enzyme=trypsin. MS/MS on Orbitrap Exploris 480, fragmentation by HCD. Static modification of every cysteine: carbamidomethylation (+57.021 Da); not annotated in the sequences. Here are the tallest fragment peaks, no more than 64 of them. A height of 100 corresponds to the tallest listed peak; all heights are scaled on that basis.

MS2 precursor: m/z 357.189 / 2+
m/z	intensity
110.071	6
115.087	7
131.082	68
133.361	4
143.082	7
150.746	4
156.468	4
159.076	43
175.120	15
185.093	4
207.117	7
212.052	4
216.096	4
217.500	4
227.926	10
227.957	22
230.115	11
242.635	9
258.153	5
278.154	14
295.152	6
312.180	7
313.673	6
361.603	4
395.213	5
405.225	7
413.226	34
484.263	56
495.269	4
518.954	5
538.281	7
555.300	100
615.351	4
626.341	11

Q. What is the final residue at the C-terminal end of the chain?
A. R = arginine.

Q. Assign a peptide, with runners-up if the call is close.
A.
1) SAAATHR (0.99)

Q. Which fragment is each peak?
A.
m/z 175.120: y1 +R
m/z 312.180: y2 +H
m/z 413.226: y3 +T
m/z 484.263: y4 +A
m/z 242.635: y4²⁺
m/z 555.300: y5 +A
m/z 278.154: y5²⁺
m/z 626.341: y6 +A
m/z 313.673: y6²⁺
m/z 159.076: b2 +SA
m/z 230.115: b3 +A
m/z 295.152: y2-NH3
m/z 395.213: y3-H2O
m/z 538.281: y5-NH3
m/z 131.082: a2
m/z 115.087: internal AA-CO
m/z 143.082: internal AA
m/z 110.071: Imm-H

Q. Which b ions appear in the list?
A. b2 and b3.

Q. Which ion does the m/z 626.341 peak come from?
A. The ion y6 accounts for m/z 626.341: the last 6 residues (AAATHR), charge 1+.